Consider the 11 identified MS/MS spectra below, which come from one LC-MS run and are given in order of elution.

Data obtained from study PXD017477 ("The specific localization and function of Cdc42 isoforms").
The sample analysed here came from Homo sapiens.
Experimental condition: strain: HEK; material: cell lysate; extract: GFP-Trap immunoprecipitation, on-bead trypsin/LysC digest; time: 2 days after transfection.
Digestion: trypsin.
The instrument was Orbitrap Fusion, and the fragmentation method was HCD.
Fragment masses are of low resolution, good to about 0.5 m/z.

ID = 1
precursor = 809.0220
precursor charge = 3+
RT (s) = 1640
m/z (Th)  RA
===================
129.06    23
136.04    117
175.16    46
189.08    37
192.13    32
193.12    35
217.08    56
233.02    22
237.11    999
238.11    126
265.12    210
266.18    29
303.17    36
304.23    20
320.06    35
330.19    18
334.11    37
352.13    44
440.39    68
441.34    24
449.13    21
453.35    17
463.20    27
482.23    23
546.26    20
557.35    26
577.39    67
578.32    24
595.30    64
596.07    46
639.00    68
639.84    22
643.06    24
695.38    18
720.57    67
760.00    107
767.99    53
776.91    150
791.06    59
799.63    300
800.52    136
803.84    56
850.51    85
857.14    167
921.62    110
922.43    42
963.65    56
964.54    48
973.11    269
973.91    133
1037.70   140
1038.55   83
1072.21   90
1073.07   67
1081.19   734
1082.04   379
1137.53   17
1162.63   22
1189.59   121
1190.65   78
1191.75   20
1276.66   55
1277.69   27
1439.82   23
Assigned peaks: 303.17 y2 +RK | 440.39 y3 +H | 577.39 y4 +H | 850.51 y6 +SW | 963.65 y7 +I | 1189.59 y9 +PE | 595.30 y9^2+ | 1276.66 y10 +S | 639.00 y10^2+ | 1439.82 y11 +Y | 720.57 y11^2+ | 799.63 y13^2+ +GT | 857.14 y14^2+ +D | 921.62 y15^2+ +E | 973.11 y16^2+ +C | 1037.70 y17^2+ +E | 1081.19 y18^2+ +S | 1162.63 y19^2+ +Y | 265.12 b2 +TY | 352.13 b3 +S | 129.06 y1-H2O | 1072.21 y18-H2O^2+ | 334.11 b3-H2O | 463.20 b4-H2O | 237.11 a2 | 136.04 imm Y | 441.34 y3 isotope | 578.32 y4 isotope | 1190.65 y9 isotope | 1277.69 y10 isotope
Proposed sequence: TYSECEDGTYSPEISWHHRK, probability 0.90
Protein: Phosphatidylserine synthase 1 (PTDSS1, P48651)
Taxon: Homo sapiens
Neutral mass: 2424.044 Da

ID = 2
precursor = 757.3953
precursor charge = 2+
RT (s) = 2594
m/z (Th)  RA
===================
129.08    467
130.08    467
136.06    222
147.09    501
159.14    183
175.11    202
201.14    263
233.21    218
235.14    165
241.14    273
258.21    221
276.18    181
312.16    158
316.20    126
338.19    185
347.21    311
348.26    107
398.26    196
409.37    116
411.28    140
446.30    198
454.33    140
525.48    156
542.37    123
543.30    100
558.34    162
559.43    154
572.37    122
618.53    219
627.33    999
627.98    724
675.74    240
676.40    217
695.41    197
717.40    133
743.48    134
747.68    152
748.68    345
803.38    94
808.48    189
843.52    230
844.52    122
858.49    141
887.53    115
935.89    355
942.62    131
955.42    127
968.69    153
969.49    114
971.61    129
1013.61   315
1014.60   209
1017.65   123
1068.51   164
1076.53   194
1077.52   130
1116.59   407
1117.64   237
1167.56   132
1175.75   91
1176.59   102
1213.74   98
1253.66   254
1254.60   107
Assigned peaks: 147.09 y1 +K | 276.18 y2 +E | 347.21 y3 +A | 446.30 y4 +V | 843.52 y8 | 942.62 y9 +V | 1013.61 y10 +A | 1116.59 y11 +C | 1253.66 y12 +H | 627.33 y12^2+ | 398.26 b3 +YPH | 572.37 b5 +CA | 955.42 b9 | 1068.51 b10 +L | 1167.56 b11 +V | 129.08 y1-H2O | 130.08 y1-NH3 | 542.37 y5-NH3 | 233.21 a2 | 748.68 precursor-H2O^2+ | 844.52 y8 isotope | 1014.60 y10 isotope | 1117.64 y11 isotope | 1254.60 y12 isotope
Proposed sequence: YPHCAVNGLLVAEK, probability 0.90
Protein: ER membrane protein complex subunit 8 (EMC8, O43402)
Taxon: Homo sapiens
Neutral mass: 1512.776 Da

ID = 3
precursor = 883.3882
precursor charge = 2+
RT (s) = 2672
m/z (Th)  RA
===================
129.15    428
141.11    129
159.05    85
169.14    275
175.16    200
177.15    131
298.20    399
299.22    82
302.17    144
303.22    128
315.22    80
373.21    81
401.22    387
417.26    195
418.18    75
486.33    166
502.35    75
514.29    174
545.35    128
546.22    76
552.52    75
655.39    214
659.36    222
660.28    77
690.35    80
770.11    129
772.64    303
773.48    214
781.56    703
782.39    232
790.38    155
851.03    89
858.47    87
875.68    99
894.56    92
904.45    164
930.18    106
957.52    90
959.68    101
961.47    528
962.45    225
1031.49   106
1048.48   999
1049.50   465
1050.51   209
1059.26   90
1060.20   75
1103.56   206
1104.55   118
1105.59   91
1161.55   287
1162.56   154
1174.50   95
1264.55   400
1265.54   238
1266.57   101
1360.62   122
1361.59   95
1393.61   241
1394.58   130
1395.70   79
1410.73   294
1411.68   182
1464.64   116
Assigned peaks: 175.16 y1 +R | 303.22 y2 +Q | 417.26 y3 +N | 545.35 y4 +Q | 659.36 y5 +N | 790.38 y6 +M | 904.45 y7 +N | 961.47 y8 +G | 1048.48 y9 +S | 1161.55 y10 +I | 1264.55 y11 +C | 1393.61 y12 +E | 1464.64 y13 +A | 781.56 y14^2+ +P | 302.17 b3 +GFP | 373.21 b4 +A | 502.35 b5 +E | 1031.49 y9-NH3 | 177.15 a2 | 690.35 a7 | 418.18 y3 isotope | 660.28 y5 isotope | 962.45 y8 isotope | 1049.50 y9 isotope | 1162.56 y10 isotope | 1265.54 y11 isotope | 1394.58 y12 isotope
Proposed sequence: GFPAECISGNMNQNQR, probability 0.90
Protein: Probable ATP-dependent RNA helicase DDX20 (DDX20, Q9UHI6)
Taxon: Homo sapiens
Neutral mass: 1764.762 Da

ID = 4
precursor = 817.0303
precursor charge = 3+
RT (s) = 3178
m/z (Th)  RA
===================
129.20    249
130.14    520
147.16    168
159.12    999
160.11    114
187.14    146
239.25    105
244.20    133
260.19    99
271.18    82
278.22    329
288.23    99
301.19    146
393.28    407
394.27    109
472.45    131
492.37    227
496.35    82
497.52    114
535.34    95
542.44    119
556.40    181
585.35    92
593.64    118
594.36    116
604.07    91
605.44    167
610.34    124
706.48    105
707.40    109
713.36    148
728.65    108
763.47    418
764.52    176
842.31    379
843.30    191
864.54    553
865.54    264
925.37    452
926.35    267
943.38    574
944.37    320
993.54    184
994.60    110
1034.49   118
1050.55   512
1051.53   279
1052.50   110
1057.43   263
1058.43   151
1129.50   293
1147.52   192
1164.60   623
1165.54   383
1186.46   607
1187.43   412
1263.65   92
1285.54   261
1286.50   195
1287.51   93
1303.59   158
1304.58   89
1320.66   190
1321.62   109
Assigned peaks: 147.16 y1 +K | 278.22 y2 +M | 393.28 y3 +D | 492.37 y4 +V | 605.44 y5 +L | 706.48 y6 +T | 763.47 y7 +G | 864.54 y8 +T | 993.54 y9 +E | 497.52 y9^2+ | 1050.55 y10 +G | 1164.60 y11 +N | 1263.65 y12 +V | 1320.66 y13 +G | 239.25 b2 +HT | 496.35 b4 +QE | 610.34 b5 +N | 713.36 b6 +C | 842.31 b7 +E | 943.38 b8 +T | 472.45 b8^2+ | 1129.50 b9 +W | 1186.46 b10 +G | 1285.54 b11 +V | 129.20 y1-H2O | 130.14 y1-NH3 | 260.19 y2-H2O | 925.37 b8-H2O | 1147.52 y21-H2O^2+ or y11-NH3 | 159.12 imm W | 394.27 y3 isotope | 764.52 y7 isotope | 843.30 b7 isotope | 865.54 y8 isotope | 944.37 b8 isotope | 994.60 y9 isotope | 1051.53 y10 isotope | 1165.54 y11 isotope | 1187.43 b10 isotope | 1286.50 b11 isotope | 1321.62 y13 isotope
Proposed sequence: HTQENCETWGVNGETGTLVDMK, probability 0.90
Protein: T-complex protein 1 subunit gamma (CCT3, P49368)
Taxon: Homo sapiens
Neutral mass: 2448.069 Da

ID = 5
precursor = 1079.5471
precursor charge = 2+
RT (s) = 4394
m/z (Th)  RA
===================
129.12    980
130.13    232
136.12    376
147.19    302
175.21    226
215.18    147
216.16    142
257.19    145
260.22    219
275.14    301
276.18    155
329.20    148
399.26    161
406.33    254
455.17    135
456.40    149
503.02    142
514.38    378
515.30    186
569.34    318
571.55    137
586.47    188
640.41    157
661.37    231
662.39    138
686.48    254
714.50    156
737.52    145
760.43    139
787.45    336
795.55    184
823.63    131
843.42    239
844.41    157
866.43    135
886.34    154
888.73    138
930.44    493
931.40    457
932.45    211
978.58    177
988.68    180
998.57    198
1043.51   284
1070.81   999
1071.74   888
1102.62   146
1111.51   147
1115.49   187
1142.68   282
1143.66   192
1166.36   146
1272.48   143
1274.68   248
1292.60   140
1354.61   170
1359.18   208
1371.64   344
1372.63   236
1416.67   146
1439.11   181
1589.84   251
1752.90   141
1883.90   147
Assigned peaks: 147.19 y1 +K | 275.14 y2 +K | 406.33 y3 +M | 569.34 y4 +Y | 640.41 y5 +A | 787.45 y6 +F | 1115.49 y9 +VND | 399.26 b3 +RLE | 514.38 b4 +D | 714.50 b6 +LS | 843.42 b7 +E | 930.44 b8 +S | 1043.51 b9 +I | 1142.68 b10 +V | 1371.64 b12 +ND | 1589.84 b14 +FA | 795.55 b14^2+ | 1752.90 b15 +Y | 1883.90 b16 +M | 257.19 y2-H2O | 998.57 y8-H2O | 1354.61 b12-NH3 | 129.12 a1 | 686.48 a6 or b12^2+ | 1070.81 precursor-H2O^2+ | 136.12 imm Y | 844.41 b7 isotope | 1143.66 b10 isotope | 1372.63 b12 isotope
Proposed sequence: RLEDLSESIVNDFAYMKK, probability 0.99
Bond coverage: 13 of 17
Protein: Transmembrane emp24 domain-containing protein 10 (TMED10, P49755)
Taxon: Homo sapiens
Neutral mass: 2157.080 Da
Order not shown by the fragments: R1-E3, L5-S6, N11-D12

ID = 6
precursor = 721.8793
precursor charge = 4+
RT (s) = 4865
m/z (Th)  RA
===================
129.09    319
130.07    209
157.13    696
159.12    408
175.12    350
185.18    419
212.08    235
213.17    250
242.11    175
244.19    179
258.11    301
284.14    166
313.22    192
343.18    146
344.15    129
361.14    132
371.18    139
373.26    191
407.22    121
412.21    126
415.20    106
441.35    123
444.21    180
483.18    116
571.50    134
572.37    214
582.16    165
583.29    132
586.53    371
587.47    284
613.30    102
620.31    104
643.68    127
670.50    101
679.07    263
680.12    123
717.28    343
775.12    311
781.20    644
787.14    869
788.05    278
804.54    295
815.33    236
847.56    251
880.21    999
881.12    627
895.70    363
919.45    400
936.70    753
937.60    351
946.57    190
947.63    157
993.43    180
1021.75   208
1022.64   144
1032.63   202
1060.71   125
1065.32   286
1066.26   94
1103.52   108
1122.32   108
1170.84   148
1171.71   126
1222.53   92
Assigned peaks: 175.12 y1 +R | 679.07 y11^2+ | 787.14 y13^2+ +SE | 880.21 y14^2+ +W | 936.70 y15^2+ +L | 993.43 y16^2+ +I | 1021.75 y17^2+ +G | 1065.32 y18^2+ +S | 1122.32 y19^2+ +N | 1170.84 y20^2+ +P | 781.20 y20^3+ | 1222.53 y21^2+ +C | 185.18 b2 +AL | 313.22 b3 +Q | 441.35 y3-H2O | 157.13 a2 or y1-H2O | 815.33 y21^3+ or a8 | 717.28 precursor-H2O^4+ | 159.12 imm W
Proposed sequence: ALQECPNSGILWSEAIFLEARPQRR, probability 0.90
Protein: Pre-mRNA-processing factor 6 (PRPF6, O94906)
Taxon: Homo sapiens
Neutral mass: 2883.488 Da

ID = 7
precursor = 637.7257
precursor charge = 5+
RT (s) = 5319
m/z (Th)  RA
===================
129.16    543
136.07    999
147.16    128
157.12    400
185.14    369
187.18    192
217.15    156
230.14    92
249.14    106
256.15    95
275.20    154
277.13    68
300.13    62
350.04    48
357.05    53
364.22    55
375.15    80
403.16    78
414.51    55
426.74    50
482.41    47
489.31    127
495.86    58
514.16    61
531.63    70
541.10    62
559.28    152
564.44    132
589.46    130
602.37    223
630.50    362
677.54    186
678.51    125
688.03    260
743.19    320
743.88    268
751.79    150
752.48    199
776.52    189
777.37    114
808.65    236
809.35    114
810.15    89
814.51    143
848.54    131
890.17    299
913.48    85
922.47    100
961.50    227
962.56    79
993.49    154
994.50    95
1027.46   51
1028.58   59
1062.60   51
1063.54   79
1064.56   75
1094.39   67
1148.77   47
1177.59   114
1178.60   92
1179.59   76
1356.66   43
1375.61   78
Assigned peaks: 147.16 y1 +K | 275.20 y2 +K | 564.44 y5 +SCV | 677.54 y6 +L | 776.52 y7 +V | 913.48 y8 +H | 1027.46 y9 +N | 630.50 y11^2+ +TM | 688.03 y12^2+ +D | 808.65 y14^2+ +LQ | 890.17 y15^2+ +Y | 185.14 b2 +LA | 256.15 b3 +A | 403.16 b4 +F | 559.28 b5 +R | 743.19 b7 +PS | 814.51 b8 +A | 961.50 b9 +F | 1062.60 b10 +T | 1177.59 b11 +D | 589.46 b11^2+ | 129.16 y1-H2O | 1356.66 y12-H2O | 157.12 a2 | 136.07 imm Y | 777.37 y7 isotope | 962.56 b9 isotope | 1178.60 b11 isotope
Proposed sequence: LAAFRPSAFTDTQYLQDTMNHVLSCVKK, probability 0.90
Protein: Serine/threonine-protein kinase mTOR (MTOR, P42345)
Taxon: Homo sapiens
Neutral mass: 3183.592 Da

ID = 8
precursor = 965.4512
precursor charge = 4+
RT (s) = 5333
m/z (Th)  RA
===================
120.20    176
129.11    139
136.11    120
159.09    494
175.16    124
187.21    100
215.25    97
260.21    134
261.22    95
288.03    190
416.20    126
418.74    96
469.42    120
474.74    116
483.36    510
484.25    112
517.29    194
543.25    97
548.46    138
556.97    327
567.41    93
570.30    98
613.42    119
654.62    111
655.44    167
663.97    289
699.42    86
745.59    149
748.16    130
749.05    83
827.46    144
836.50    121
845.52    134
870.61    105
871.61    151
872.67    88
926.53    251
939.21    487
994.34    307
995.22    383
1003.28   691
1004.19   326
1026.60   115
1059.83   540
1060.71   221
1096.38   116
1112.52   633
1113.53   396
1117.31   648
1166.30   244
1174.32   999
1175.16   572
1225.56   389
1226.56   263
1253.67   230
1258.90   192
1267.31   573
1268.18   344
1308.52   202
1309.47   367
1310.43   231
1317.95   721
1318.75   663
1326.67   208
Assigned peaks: 175.16 y1 +R | 570.30 y4 +EHE | 699.42 y5 +E | 827.46 y6 +Q | 926.53 y7 +V | 939.21 y16^2+ | 1003.28 y17^2+ +Q | 1059.83 y18^2+ +I | 1117.31 y19^2+ +D | 1174.32 y20^2+ +N | 1267.31 y21^2+ +W | 1317.95 y22^2+ +T | 836.50 b8 | 418.74 b8^2+ | 483.36 b9^2+ +E | 1112.52 b10 +F | 556.97 b10^2+ | 1225.56 b11 +I | 613.42 b11^2+ | 1326.67 b12 +T | 663.97 b12^2+ | 871.61 b15^2+ +WND | 120.20 imm F | 159.09 imm W | 1113.53 b10 isotope | 1226.56 b11 isotope
Proposed sequence: AQAHAENNEFITWNDIQACVDHVNLVVQEEHER, probability 0.90
Protein: Ras GTPase-activating-like protein IQGAP1 (IQGAP1, P46940)
Taxon: Homo sapiens
Neutral mass: 3857.776 Da

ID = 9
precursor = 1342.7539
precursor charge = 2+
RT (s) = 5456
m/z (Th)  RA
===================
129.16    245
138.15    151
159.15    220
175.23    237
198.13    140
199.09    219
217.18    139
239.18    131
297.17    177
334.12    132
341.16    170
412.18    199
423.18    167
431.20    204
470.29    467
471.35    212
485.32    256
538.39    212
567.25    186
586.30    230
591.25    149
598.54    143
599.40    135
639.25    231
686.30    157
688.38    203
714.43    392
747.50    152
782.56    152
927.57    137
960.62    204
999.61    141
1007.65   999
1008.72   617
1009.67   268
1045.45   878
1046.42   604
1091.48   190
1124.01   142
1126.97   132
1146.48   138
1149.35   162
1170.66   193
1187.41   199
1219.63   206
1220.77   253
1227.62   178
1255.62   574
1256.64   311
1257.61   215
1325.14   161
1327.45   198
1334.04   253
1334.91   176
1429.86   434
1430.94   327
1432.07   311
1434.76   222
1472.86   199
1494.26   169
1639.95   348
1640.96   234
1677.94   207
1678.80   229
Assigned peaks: 470.29 y4 | 598.54 y5 +K | 782.56 y7 +AI | 1007.65 y9 +PQ | 1429.86 y13 | 1639.95 y15 +PL | 1220.77 y21^2+ | 431.20 b3 +MIW | 688.38 b5 +WA | 1045.45 b8 +NKD | 1255.62 b10 +PL | 1677.94 b14 | 129.16 y1-H2O | 217.18 a2 | 1227.62 a10 | 1334.04 precursor-H2O^2+ | 159.15 imm W | 1008.72 y9 isotope | 1046.42 b8 isotope | 1256.64 b10 isotope | 1430.94 y13 isotope | 1640.96 y15 isotope | 1678.80 b14 isotope
Proposed sequence: MIWWANKDPLPPLDPQAIKPILK, probability 0.90
Bond coverage: 9 of 22
Protein: Stalled ribosome sensor GCN1 (GCN1, Q92616)
Taxon: Homo sapiens
Neutral mass: 2683.493 Da
Order not shown by the fragments: M1-I2, W4-A5, N6-D8, P9-L10, P11-D14, P15-Q16, A17-I18, P20-K23

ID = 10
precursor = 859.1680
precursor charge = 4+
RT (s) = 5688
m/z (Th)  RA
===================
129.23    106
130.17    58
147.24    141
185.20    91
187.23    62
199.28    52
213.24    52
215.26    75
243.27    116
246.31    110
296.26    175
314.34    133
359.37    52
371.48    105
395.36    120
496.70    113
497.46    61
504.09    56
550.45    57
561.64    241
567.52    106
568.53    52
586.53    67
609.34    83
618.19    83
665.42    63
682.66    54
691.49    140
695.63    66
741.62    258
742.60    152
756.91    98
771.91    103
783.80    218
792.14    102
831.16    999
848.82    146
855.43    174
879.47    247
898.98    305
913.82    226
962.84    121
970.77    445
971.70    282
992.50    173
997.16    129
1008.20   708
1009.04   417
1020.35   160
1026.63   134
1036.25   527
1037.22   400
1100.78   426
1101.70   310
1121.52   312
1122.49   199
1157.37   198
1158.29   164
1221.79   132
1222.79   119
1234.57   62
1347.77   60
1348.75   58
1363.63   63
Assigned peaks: 147.24 y1 +K | 246.31 y2 +V | 359.37 y3 +L | 741.62 y7 | 371.48 y7^2+ | 792.14 y14^2+ | 848.82 y15^2+ +L | 609.34 y16^3+ +E | 970.77 y17^2+ +D | 1036.25 y18^2+ +M | 1100.78 y19^2+ +E | 1157.37 y20^2+ +L | 771.91 y20^3+ | 1221.79 y21^2+ +E | 1008.20 y26^3+ | 213.24 b2 +DP | 314.34 b3 +T | 550.45 b5 +VH | 665.42 b6 +D | 879.47 b8 +DV | 992.50 b9 +L | 496.70 b9^2+ | 1121.52 b10 +E | 561.64 b10^2+ | 1234.57 b11 +L | 618.19 b11^2+ | 1363.63 b12 +E | 682.66 b12^2+ | 831.16 b21^3+ | 129.23 y1-H2O | 296.26 b3-H2O | 395.36 b4-H2O | 185.20 a2 | 742.60 y7 isotope | 1122.49 b10 isotope
Proposed sequence: DPTVHDDVLELEMDELNRHECMAPLTALVK, probability 0.90
Protein: DNA-dependent protein kinase catalytic subunit (PRKDC, P78527)
Taxon: Homo sapiens
Neutral mass: 3432.643 Da

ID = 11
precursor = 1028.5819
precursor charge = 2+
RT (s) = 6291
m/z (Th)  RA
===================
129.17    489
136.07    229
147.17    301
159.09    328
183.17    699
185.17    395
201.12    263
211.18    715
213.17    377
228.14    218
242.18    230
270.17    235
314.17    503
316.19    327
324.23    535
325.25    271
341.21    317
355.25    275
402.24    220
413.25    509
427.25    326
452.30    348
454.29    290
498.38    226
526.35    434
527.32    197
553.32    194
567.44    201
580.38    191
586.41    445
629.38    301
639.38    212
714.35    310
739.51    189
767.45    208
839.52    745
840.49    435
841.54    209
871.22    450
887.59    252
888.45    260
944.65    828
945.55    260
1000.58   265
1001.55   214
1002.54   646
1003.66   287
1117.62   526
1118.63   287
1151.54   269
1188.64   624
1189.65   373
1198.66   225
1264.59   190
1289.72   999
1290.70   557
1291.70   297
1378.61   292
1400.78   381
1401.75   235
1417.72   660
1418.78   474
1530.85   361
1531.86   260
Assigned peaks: 147.17 y1 +K | 402.24 y4 +AAI | 629.38 y6 +NL | 839.52 y8 +PI | 1002.54 y9 +Y | 1117.62 y10 +D | 1188.64 y11 +A | 1289.72 y12 +T | 1417.72 y13 +Q | 1530.85 y14 +I | 871.22 y16^2+ +PI | 213.17 b2 +VL | 316.19 b3 +C | 413.25 b4 +P | 526.35 b5 +I | 639.38 b6 +I | 767.45 b7 +Q | 129.17 y1-H2O | 242.18 y2-H2O | 185.17 a2 | 739.51 a7 | 498.38 a5 or y5-NH3 | 136.07 imm Y | 527.32 b5 isotope | 840.49 y8 isotope | 1003.66 y9 isotope | 1118.63 y10 isotope | 1189.65 y11 isotope | 1290.70 y12 isotope | 1418.78 y13 isotope | 1531.86 y14 isotope
Proposed sequence: VLCPIIQTADYPINLAAIK, probability 0.90
Neutral mass: 2055.149 Da